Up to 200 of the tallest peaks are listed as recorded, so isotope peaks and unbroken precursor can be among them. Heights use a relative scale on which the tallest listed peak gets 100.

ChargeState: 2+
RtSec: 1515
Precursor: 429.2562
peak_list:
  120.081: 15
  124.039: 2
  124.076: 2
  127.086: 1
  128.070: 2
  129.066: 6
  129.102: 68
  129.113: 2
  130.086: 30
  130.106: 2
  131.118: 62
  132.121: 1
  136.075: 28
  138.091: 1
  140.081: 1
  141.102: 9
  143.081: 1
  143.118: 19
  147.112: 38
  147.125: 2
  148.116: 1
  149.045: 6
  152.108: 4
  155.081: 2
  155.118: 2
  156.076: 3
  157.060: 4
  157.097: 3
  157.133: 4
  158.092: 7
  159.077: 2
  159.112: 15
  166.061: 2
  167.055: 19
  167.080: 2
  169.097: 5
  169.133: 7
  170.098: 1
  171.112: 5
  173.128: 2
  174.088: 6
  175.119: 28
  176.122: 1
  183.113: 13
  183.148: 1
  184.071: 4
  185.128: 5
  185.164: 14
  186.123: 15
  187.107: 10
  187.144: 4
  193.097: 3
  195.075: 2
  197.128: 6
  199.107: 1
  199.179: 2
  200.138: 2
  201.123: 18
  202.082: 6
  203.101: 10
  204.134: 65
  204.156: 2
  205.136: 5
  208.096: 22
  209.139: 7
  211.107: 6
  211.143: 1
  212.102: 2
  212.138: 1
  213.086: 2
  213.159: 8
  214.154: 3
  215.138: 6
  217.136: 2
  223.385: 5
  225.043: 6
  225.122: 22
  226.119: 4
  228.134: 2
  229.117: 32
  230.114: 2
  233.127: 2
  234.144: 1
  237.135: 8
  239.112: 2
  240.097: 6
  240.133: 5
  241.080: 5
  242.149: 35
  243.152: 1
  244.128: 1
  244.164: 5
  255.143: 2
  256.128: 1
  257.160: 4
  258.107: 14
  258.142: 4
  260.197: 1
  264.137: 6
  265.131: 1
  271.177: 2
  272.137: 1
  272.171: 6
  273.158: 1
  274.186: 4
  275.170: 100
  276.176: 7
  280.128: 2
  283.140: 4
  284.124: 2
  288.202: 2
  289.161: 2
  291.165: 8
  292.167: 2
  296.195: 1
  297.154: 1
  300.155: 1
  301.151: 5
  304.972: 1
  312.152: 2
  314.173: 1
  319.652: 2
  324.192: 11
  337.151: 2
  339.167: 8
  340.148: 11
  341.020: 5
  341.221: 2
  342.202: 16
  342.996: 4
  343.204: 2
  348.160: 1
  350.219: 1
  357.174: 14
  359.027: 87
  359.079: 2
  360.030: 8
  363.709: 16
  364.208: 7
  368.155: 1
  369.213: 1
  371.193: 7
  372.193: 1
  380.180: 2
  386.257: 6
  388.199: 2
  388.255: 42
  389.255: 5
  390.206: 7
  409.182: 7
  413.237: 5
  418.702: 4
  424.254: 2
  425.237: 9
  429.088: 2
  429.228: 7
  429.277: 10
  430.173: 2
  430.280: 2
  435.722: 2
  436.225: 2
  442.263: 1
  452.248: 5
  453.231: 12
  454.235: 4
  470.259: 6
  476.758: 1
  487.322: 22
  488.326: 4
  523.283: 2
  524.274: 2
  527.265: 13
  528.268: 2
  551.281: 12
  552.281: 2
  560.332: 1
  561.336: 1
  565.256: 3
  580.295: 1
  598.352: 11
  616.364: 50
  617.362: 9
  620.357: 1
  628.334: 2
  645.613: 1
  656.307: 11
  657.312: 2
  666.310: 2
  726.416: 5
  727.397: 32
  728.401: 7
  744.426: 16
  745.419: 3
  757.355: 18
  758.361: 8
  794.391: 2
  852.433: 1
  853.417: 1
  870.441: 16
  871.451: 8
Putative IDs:
1. LQEVIAGK | 0.99
Mods: none | Calculated monoisotopic mass: 856.5018 Da | Precursor error: -4.6 ppm | Explained intensity: 45% | Protein: Breast cancer metastasis-suppressor 1-like protein (Brms1l, Q3U1T3) | Position in protein: 91-98 | Taxon: Mus musculus | Observed mass: 856.498 Da | Order taken from the database: none
Peak assignments: 129.102 = y1-H2O+, 130.086 = y1-NH3+, 130.106 = y1-H2O+ 13C, 147.112 = y1+, 148.116 = y1+ 13C, 186.123 = y2-H2O+, 187.107 = y2-NH3+, 204.134 = y2+, 205.136 = y2+ 13C, 214.154 = a2+, 225.122 = b2-NH3+, 242.149 = b2+, 243.152 = b2+ 13C, 244.164 = y5++, 257.160 = y3-H2O+, 258.142 = y3-NH3+, 275.170 = y3+, 276.176 = y3+ 13C, 324.192 = int EVI-H2O, 339.167 = int QEV-H2O, 342.202 = int EVI, 343.204 = int EVI 13C, 357.174 = int QEV, 363.709 = y7-H2O++, 364.208 = y7-H2O++ 13C, 371.193 = b3+, 372.193 = b3+ 13C, 388.255 = y4+, 389.255 = y4+ 13C, 413.237 = int EVIA, 442.263 = a4+, 452.248 = b4-H2O+, 453.231 = b4-NH3+, 454.235 = b4-NH3+ 13C, 470.259 = b4+, 487.322 = y5+, 488.326 = y5+ 13C, 598.352 = y6-H2O+, 616.364 = y6+, 617.362 = y6+ 13C, 726.416 = y7-H2O+, 727.397 = y7-NH3+, 728.401 = y7-NH3+ 13C, 744.426 = y7+
Likely also present: INSVLTEHTNR (3+, m/z 428.56): 175.119 = y1+, 228.134 = b2+, 289.161 = y2+, 390.206 = y3+, 527.265 = y4+, 656.307 = y5+, 757.355 = y6+, 870.441 = y7+

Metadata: In terms of species, the sample is from Mus musculus. The sample: material: male germ cells; fraction: fraction 2. Protease: trypsin. Instrument = Q Exactive HF; fragmentation = HCD.